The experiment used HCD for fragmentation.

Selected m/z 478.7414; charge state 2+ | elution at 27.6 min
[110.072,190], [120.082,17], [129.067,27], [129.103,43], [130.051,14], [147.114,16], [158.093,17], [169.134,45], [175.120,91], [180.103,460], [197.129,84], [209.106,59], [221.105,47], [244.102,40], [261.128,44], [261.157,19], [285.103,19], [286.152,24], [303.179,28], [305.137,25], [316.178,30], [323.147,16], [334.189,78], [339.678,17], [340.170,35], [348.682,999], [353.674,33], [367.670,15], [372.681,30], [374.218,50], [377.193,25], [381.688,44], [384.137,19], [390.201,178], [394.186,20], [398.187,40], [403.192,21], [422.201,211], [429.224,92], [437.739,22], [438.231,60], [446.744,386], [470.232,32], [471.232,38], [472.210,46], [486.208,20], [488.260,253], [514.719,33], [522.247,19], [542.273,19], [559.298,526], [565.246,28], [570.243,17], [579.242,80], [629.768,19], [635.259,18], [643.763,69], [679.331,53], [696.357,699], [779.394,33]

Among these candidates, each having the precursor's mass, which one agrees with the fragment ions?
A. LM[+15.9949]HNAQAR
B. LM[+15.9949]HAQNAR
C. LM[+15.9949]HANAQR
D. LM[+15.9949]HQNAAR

Best fit: C

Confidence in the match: 0.99
Peak annotations: 348.68 [y6^2], 696.36 [y6], 559.30 [y5], 446.74 [precursor-CH4SO^2], 488.26 [y4], 422.20 [y7^2], 110.07 [imm H], 390.20 [y7-CH4SO^2], 175.12 [y1], 197.13 [b2-CH4SO], 334.19 [b3-CH4SO], 209.11 [internal HA], 679.33 [y6-NH3], 374.22 [y3], 261.13 [b2], 398.19 [b3], 471.23 [y4-NH3], 340.17 [y6-NH3^2], 779.39 [y7-CH4SO], 470.23 [precursor-NH3^2], 303.18 [y2], 286.15 [y2-NH3], 394.19 [internal HANA], 542.27 [y5-NH3], 285.10 [internal M[+15.9949]H], 158.09 [y1-NH3], 323.15 [internal HAN]